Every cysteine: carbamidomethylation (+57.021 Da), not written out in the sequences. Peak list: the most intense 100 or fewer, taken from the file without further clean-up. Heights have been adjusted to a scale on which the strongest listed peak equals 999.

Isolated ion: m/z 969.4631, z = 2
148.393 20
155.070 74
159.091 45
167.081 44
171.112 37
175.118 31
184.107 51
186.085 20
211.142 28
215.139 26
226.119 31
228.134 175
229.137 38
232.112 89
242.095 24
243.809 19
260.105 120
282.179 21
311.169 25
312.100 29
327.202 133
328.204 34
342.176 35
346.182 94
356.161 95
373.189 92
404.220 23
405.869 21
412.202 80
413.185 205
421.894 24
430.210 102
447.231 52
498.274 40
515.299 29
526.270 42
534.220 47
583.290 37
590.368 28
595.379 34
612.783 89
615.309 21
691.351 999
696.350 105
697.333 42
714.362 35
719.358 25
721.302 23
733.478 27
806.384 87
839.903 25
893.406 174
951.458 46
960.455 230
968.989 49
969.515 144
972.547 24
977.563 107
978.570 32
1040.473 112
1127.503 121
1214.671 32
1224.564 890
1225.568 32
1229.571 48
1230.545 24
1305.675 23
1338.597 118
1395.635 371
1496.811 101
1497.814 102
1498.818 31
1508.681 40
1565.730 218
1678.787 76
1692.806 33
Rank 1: QMLGLGNPSFSDPFTGGGR
Chance of being right: 99%
Alternative assignments: none
Mods: none
Molecular formula: C84H128N24O27S
Theoretical neutral mass: 1936.9101 Da
Precursor mass error: +0.8 ppm
Share of listed intensity explained: 76%
Bond coverage: 14 of 18
Source protein: Phospholipase A-2-activating protein (PLAA, Q9Y263)
Organism: Homo sapiens
Observed mass: 1936.912 Da
Labelled peaks:
171.11,internal-LG
175.12,y1
228.13,internal-GLG
229.14,internal-GLG iso1
232.11,a2
242.10,b2-H2O
260.11,b2
342.18,internal-GLGN
346.18,y4
356.16,b3-NH3
373.19,b3
412.20,b4-H2O
413.19,b4-NH3
430.21,b4
447.23,y5
526.27,b5-NH3
534.22,internal-PSFSD
583.29,b6-NH3
612.78,y12 2+
691.35,y7
696.35,b7-H2O
697.33,b7-NH3
714.36,b7
806.38,y8
839.90,y17 2+
893.41,y9
960.46,p-H2O 2+
1040.47,y10
1127.50,y11
1224.56,y12
1225.57,y12 iso1
1229.57,b12-H2O
1230.55,b12-NH3
1338.60,y13
1395.64,y14
1565.73,y16
1678.79,y17

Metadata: The sample was prepared from Homo sapiens. The spectra were recorded with HCD fragmentation.